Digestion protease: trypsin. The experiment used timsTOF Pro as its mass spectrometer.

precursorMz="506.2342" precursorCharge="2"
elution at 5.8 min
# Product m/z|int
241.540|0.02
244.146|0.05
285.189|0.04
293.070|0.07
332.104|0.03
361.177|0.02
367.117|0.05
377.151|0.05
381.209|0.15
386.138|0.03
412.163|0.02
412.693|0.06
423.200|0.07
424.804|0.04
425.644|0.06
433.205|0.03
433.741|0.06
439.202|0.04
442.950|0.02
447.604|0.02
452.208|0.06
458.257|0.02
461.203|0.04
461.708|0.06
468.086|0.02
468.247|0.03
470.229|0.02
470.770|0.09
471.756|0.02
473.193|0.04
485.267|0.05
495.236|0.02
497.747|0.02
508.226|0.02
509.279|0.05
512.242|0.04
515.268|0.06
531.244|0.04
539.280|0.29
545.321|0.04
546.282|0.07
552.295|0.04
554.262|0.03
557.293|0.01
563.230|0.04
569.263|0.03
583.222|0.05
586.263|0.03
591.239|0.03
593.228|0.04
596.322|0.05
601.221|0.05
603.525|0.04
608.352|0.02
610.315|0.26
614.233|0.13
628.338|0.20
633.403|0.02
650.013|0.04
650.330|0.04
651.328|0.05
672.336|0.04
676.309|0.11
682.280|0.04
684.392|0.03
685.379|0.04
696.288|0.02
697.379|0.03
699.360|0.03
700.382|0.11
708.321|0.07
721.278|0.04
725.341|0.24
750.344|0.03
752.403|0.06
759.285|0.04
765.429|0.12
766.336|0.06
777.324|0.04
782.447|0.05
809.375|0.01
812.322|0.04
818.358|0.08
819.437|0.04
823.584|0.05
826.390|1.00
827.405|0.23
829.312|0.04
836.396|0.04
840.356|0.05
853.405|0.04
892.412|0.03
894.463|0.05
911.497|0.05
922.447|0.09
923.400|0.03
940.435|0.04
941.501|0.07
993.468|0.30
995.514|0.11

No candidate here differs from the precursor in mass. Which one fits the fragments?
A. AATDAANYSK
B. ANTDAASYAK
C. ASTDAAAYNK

Answer: B

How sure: confident
Ions assigned: {"y3": 381.209, "y4": 468.247, "y5": 539.280, "y6": 610.315, "y7": 725.341, "y8": 826.390, "y9": 940.435, "b5": 473.193, "y7-NH3": 708.321, "y8-NH3": 809.375, "y9-NH3": 923.400, "y9-H2O++": 461.708, "b7-NH3": 614.233}